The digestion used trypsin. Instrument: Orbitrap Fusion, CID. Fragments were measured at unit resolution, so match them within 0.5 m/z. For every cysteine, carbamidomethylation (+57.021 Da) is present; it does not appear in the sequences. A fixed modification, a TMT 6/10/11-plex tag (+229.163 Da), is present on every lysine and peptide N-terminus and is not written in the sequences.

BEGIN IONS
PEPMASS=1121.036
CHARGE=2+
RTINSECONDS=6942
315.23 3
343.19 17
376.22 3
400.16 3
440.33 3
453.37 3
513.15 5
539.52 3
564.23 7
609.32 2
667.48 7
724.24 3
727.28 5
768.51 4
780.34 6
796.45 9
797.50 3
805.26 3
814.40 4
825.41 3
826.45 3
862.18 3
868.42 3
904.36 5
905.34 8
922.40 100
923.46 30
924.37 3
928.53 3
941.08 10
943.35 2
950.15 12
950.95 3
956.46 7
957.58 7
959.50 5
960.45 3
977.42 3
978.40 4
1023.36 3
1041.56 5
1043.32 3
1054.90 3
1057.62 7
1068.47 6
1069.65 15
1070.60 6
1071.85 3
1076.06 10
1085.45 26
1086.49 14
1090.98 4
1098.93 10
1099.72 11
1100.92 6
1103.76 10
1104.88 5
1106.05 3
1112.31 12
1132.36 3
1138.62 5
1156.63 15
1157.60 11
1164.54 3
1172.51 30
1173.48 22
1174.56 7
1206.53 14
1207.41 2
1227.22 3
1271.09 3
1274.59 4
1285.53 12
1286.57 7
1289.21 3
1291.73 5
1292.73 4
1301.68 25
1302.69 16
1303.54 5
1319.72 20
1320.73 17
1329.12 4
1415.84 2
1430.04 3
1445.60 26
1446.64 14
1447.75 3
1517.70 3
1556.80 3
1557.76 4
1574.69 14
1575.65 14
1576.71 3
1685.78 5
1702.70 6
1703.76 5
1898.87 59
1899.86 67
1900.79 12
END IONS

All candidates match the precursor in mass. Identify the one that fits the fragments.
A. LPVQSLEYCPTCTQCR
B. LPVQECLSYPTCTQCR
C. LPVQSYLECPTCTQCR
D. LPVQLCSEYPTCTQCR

B, LPVQECLSYPTCTQCR. Matched b and y ions by option: 14 for A, 22 for B, 14 for C and 18 for D.

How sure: very strong
Annotation: 315.23 is a(1) | 343.19 is b(1) | 440.33 is b(2) | 539.52 is b(3) | 564.23 is y(4) | 667.48 is b(4) | 724.24 is y(5) | 768.51 is a(5) | 796.45 is b(5) | 797.50 is b(5) M+1 | 825.41 is y(6) | 904.36 is y(7)-H2O | 905.34 is y(7)-NH3 | 922.40 is y(7) | 923.46 is y(7) M+1 | 928.53 is a(6) | 941.08 is y(15)-H2O++ | 950.15 is y(15)++ | 956.46 is b(6) | 1041.56 is a(7) | 1068.47 is y(8)-NH3 | 1069.65 is b(7) | 1070.60 is b(7) M+1 | 1085.45 is y(8) | 1086.49 is y(8) M+1 | 1112.31 is parent-H2O++ | 1138.62 is b(8)-H2O | 1156.63 is b(8) | 1157.60 is b(8) M+1 | 1172.51 is y(9) | 1173.48 is y(9) M+1 | 1285.53 is y(10) | 1286.57 is y(10) M+1 | 1291.73 is a(9) | 1301.68 is b(9)-H2O | 1319.72 is b(9) | 1320.73 is b(9) M+1 | 1445.60 is y(11) | 1446.64 is y(11) M+1 | 1517.70 is b(11) | 1574.69 is y(12) | 1575.65 is y(12) M+1 | 1685.78 is y(13)-NH3 | 1702.70 is y(13) | 1703.76 is y(13) M+1 | 1898.87 is y(15) | 1899.86 is y(15) M+1